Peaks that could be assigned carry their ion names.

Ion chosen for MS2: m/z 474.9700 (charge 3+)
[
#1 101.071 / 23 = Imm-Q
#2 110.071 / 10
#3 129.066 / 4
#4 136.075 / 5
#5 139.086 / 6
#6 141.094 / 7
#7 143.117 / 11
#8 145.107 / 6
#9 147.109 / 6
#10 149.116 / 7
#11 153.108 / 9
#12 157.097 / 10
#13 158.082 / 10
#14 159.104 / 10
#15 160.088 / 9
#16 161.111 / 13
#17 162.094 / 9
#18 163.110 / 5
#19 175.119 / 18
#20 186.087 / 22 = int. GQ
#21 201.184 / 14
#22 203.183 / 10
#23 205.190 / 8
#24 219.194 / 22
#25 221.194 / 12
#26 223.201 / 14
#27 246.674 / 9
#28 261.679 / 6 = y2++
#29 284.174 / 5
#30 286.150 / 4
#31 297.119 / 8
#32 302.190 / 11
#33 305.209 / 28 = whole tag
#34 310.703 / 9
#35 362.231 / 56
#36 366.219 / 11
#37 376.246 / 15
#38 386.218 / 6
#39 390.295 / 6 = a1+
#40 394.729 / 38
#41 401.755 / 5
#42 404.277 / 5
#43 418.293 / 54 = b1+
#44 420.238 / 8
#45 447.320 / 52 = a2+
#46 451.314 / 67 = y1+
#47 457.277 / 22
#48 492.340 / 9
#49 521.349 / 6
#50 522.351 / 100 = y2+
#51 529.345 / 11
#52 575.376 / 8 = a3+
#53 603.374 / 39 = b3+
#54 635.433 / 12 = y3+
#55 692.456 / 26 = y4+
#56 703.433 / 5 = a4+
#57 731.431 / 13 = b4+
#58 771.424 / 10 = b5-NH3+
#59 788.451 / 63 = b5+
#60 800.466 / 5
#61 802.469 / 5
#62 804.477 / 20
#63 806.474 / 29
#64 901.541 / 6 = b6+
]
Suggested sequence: (itraq8)-LGQQGLAK(itraq8) (confidence 99%)
Modifications: an iTRAQ 8-plex tag on the N-terminus and an iTRAQ 8-plex tag on K8; Share of listed intensity explained: 50%; From protein: phosphoglycerate dehydrogenase (PTTT1_LOCUS38506, A0A8J9SD13); Organism: Phaeodactylum tricornutum; Measured neutral mass: 1421.888 Da; Order not shown by the fragments: G2-Q3

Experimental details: The origin of the sample is Phaeodactylum tricornutum. Sample details: material: cells. The sample was digested using trypsin. The peptides were measured on LTQ Orbitrap Velos.